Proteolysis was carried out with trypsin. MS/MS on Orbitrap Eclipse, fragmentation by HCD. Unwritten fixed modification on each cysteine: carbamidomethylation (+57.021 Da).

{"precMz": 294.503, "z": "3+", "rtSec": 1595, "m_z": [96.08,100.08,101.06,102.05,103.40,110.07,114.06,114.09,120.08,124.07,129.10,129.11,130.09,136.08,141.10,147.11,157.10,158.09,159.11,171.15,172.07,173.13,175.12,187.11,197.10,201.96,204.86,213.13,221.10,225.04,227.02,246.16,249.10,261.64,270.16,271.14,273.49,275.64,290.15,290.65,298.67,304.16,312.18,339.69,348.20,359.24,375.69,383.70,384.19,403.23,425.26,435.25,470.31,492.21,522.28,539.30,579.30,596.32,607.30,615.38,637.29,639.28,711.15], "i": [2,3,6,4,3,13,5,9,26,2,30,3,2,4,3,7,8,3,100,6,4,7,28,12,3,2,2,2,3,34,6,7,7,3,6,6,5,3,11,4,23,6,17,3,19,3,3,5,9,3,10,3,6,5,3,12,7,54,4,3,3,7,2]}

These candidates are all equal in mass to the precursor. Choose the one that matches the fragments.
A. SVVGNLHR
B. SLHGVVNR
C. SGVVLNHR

A = SVVGNLHR. b and y ions matched: 10 for A, 1 for B and 4 for C.

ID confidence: 0.99
Fragment assignments: 159.11 -> a2, 596.32 -> y5, 129.10 -> int(VG-CO), 175.12 -> y1, 298.67 -> y5++, 348.20 -> y6++, 312.18 -> y2, 110.07 -> imm. H, 187.11 -> b2, 539.30 -> y4, 290.15 -> y5-NH3++, 425.26 -> y3, 157.10 -> int(VG), 579.30 -> y5-NH3, 270.16 -> y4++, 271.14 -> int(VGN), 172.07 -> int(GN), 522.28 -> y4-NH3, 339.69 -> y6-NH3++, 261.64 -> y4-NH3++, 158.09 -> y1-NH3, 129.11 -> imm. R, 213.13 -> y3++